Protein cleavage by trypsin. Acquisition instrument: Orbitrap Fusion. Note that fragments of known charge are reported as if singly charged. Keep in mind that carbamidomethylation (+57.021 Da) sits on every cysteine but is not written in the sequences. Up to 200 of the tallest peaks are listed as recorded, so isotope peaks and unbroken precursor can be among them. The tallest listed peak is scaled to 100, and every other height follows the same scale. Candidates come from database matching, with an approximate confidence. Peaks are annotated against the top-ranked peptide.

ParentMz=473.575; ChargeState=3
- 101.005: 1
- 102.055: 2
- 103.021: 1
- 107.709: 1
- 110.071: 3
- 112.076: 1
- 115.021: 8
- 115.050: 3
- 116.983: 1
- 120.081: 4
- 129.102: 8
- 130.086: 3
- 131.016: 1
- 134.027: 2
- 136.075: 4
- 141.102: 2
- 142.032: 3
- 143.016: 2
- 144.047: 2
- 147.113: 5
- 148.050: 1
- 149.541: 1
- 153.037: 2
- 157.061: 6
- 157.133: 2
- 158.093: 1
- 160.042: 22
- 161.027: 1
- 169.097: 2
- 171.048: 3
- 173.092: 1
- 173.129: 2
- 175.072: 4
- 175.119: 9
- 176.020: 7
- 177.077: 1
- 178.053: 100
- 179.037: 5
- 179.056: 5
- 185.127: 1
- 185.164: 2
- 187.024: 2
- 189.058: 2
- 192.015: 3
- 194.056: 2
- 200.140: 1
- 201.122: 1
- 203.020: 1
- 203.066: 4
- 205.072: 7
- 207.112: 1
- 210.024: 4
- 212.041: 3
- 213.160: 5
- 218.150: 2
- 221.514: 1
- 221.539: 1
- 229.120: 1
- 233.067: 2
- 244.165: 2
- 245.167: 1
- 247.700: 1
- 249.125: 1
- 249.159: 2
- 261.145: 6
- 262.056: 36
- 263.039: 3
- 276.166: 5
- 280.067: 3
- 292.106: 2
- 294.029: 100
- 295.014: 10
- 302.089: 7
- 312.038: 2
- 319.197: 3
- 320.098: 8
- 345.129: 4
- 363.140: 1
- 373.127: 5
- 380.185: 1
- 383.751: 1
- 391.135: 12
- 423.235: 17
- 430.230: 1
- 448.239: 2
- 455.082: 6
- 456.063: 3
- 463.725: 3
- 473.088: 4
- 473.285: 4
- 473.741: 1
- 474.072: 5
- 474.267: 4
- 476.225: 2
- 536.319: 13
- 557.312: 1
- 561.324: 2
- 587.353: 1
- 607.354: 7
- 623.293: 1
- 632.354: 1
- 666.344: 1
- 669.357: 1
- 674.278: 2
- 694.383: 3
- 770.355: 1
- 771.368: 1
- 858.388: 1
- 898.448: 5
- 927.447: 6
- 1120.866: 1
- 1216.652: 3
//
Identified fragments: [(129.102, "y1-H2O"), (147.113, "y1"), (203.066, "b2"), (175.072, "a2"), (1216.652, "y11"), (319.197, "y3"), (130.086, "y1-NH3"), (218.150, "y2"), (674.278, "b6"), (448.239, "y4"), (102.055, "Imm-E"), (561.324, "y5"), (430.230, "y4-H2O"), (200.140, "y2-H2O"), (858.388, "b8"), (201.122, "y2-NH3"), (666.344, "y12^2")]
Interpretation: SDAERDLAIETAK
Posterior probability: 0.90
Modifications: none; Molecular formula: C58H99N17O24; Intensity explained: 8%; Bond coverage: 8 of 12; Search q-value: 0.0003; Precursor neutral mass: 1417.703 Da; Stretches of unproven order: A3-D6, L7-A8